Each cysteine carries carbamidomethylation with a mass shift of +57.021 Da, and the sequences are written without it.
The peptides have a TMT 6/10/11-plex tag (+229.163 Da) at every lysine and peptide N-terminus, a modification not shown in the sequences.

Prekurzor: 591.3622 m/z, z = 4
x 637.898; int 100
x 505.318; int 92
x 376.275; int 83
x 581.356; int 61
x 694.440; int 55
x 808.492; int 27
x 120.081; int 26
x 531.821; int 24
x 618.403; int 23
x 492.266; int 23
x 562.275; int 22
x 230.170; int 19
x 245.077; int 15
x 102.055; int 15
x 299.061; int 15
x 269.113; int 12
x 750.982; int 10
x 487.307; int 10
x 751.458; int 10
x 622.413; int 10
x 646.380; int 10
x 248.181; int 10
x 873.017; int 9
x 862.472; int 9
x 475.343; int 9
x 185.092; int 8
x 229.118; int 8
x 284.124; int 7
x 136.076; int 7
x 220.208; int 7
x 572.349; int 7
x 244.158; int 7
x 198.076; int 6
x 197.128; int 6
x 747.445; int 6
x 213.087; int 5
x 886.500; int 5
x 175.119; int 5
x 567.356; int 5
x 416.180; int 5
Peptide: KNPYTVLLLDEIEK
Confidence: secure, 99%
Mods: only the fixed ones | Monoisotopic mass: 2361.4128 Da | Precursor error: +2.9 ppm | Intensity explained: 74% | Bonds covered: 9 of 13 | Protein match: ATP-dependent Clp protease ATP-binding subunit ClpA (clpA, A0A6P1ZJ79) | Position in protein: 554-567 | Order taken from the database: K1-T5
Fragment annotation:
- y1, 376.275
- y2, 505.318
- y3, 618.403
- y4, 747.445
- y5, 862.472
- b5++, 531.821
- b6++, 581.356
- b7++, 637.898
- b8++, 694.440
- b9++, 750.982
- b10++, 808.492
- b11++, 873.017
- y2-H2O, 487.307
- y2-H2O++, 244.158
- b6-H2O++, 572.349
- int(LD), 229.118
- int(DE), 245.077
- immonium E, 102.055
- immonium Y, 136.076
- intact tag, 230.170

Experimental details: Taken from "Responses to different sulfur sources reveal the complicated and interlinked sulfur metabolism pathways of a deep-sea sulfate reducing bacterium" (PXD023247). The biological source of the sample is Oceanidesulfovibrio marinus. Experimental condition: run type: fraction series; strain: CS1; material: cells. Protein digestion was performed with trypsin. MS instrument: Q Exactive Plus | fragmentation: HCD.